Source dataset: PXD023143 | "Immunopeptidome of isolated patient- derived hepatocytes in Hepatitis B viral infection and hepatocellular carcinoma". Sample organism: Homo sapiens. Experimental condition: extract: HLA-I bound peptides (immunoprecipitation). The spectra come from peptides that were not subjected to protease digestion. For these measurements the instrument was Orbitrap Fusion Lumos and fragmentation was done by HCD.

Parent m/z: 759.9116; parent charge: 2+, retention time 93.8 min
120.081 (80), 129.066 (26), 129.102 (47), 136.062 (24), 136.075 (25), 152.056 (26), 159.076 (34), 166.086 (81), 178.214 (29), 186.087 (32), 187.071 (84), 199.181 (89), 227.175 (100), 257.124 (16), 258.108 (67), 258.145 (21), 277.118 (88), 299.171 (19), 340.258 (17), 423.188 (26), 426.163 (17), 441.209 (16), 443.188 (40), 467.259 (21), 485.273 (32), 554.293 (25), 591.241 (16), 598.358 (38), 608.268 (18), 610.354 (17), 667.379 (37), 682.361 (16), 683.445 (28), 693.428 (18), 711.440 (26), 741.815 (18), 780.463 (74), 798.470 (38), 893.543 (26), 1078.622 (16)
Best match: LILGSGGLSIGQAGEF
Confidence: 99%
Lower-ranked matches: n/a
Share of listed intensity explained: 73% | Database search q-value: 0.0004 | Observed mass: 1517.809 Da | Order taken from the database: G4-G7, G11-Q12, A13-E15
Interpreted peaks:
| m/z | ion |
|---|---|
| 166.086 | y1 |
| 423.188 | y4 |
| 608.268 | y6 |
| 227.175 | b2 |
| 340.258 | b3 |
| 598.358 | b7 |
| 711.440 | b8 |
| 798.470 | b9 |
| 277.118 | y2-H2O |
| 591.241 | y6-NH3 |
| 693.428 | b8-H2O |
| 780.463 | b9-H2O |
| 893.543 | b10-H2O |
| 1078.622 | b12-H2O |
| 199.181 | a2 |
| 683.445 | a8 |
| 129.066 | AG internal |
| 159.076 | GE-CO internal |
| 186.087 | GQ internal |
| 187.071 | GE internal |
| 257.124 | GQA internal |
| 258.108 | AGE internal |
| 258.145 | LGS internal |
| 299.171 | IGQ internal |
| 120.081 | immonium F |